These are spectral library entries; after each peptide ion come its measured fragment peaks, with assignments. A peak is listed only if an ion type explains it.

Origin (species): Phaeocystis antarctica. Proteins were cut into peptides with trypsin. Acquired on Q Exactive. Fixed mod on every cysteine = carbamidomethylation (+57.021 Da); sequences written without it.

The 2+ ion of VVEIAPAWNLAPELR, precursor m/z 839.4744
141.101	5	int. AP-CO
159.091	8	Imm-W
169.096	14	int. AP
171.148	18	a2
175.118	13	y1
199.143	30	b2
201.122	3	int. VE-CO
215.138	13	int. EI-CO
227.101	11	int. PE
229.117	12	int. VE
243.133	5	int. EI
288.200	4	y2
298.139	8	int. APE
314.170	4	int. EIA
328.185	43	b3
342.200	3	int. VEI
413.235	10	int. VEIA
441.269	3	b4
514.295	19	y4
582.300	3	int. PAWNL
583.817	3	y10(2+)
585.333	10	y5
698.422	5	y6
812.456	12	y7
998.540	9	y8
1166.627	100	y10
1237.674	21	y11
1350.751	4	y12
Confidence: strong